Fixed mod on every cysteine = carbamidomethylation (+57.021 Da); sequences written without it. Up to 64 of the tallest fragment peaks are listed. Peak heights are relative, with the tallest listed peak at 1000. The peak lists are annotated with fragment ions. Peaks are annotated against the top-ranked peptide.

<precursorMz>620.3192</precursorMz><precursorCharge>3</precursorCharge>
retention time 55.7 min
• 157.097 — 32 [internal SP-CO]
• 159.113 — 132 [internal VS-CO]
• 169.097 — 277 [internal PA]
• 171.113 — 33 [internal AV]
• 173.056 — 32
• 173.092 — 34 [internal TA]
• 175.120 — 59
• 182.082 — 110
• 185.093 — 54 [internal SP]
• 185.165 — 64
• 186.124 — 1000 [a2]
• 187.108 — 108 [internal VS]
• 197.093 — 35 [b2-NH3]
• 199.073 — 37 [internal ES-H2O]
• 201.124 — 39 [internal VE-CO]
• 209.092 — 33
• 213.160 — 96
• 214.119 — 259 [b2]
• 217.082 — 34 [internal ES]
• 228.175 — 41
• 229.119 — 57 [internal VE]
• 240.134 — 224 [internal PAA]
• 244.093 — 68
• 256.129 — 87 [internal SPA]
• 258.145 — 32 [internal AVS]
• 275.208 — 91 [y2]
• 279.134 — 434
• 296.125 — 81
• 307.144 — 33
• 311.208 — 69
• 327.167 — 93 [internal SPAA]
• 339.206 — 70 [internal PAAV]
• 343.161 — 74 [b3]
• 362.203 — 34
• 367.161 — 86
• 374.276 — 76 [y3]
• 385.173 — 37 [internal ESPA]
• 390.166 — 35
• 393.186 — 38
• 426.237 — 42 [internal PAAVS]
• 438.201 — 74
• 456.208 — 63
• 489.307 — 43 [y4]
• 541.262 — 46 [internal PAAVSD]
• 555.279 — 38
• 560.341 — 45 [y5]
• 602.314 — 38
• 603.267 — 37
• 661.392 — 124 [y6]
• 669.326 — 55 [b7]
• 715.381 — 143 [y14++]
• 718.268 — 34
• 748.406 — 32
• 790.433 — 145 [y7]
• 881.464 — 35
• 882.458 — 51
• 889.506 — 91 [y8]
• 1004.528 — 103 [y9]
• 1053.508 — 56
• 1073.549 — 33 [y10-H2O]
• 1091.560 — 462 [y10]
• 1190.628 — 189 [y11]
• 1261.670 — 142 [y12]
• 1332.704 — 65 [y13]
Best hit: NVESPAAVSDVETADVKK
Match probability: 0.99
Lower-ranked matches: none
Mods: none
Theoretical neutral mass: 1857.9320 Da
Error: +2.0 ppm
Intensity explained: 72%
Cleavages seen: 15 of 17
Species: Bombyx mori
Order not fixed by the main ion series: N1-V2

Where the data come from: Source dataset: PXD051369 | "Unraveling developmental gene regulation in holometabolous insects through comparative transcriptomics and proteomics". Sample from Bombyx mori. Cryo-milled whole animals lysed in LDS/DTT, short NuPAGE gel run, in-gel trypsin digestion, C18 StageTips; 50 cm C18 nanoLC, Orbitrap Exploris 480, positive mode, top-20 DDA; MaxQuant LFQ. The proteins had been digested by trypsin. Acquisition: HCD on Orbitrap Exploris 480.